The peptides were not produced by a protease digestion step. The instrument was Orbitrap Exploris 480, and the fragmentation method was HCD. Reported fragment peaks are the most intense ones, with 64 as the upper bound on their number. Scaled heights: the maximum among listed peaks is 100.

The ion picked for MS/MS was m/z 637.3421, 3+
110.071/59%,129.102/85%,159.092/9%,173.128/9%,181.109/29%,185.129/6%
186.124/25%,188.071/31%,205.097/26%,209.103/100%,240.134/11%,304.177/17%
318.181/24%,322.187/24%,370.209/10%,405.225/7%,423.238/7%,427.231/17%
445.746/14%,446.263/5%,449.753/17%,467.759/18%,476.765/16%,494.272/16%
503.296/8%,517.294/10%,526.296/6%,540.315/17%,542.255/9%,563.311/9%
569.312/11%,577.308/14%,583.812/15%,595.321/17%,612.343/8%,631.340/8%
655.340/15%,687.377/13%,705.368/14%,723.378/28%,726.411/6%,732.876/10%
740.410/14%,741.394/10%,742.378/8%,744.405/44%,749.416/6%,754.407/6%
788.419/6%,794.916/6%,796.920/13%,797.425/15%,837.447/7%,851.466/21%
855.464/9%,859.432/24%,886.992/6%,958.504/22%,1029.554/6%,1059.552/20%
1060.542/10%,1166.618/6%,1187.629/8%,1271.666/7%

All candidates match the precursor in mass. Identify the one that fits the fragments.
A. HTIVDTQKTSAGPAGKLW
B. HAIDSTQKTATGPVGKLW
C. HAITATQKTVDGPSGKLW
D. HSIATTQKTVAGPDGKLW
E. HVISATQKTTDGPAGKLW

HAITATQKTVDGPSGKLW (C). Matched b and y ions by option: 7 for A, 11 for B, 24 for C, 6 for D and 7 for E.

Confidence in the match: 0.99
Fragment ions:
- 110.07: Imm-H
- 159.09: Imm-W
- 181.11: a2
- 185.13: int AI
- 186.12: int GK
- 205.10: y1
- 209.10: b2
- 304.18: b3-H2O
- 318.18: y2
- 322.19: b3
- 370.21: int PSGK
- 405.23: b4-H2O
- 423.24: b4
- 467.76: b9-H2O(2+)
- 476.77: b9(2+)
- 494.27: b5
- 503.30: y4
- 517.29: b10-H2O(2+)
- 526.30: b10(2+)
- 577.31: b6-H2O
- 583.81: b11(2+)
- 595.32: b6
- 631.34: precursor-H2O(3+)
- 687.38: y6
- 705.37: b7-H2O
- 723.38: b7
- 732.88: b15(2+)
- 744.41: y7
- 788.42: b16-NH3(2+)
- 794.92: y15(2+)
- 796.92: b16(2+)
- 797.43: b16(2+)+i
- 851.47: b8
- 859.43: y8
- 886.99: y17(2+)
- 958.50: y9
- 1059.55: y10
- 1166.62: b11
- 1187.63: y11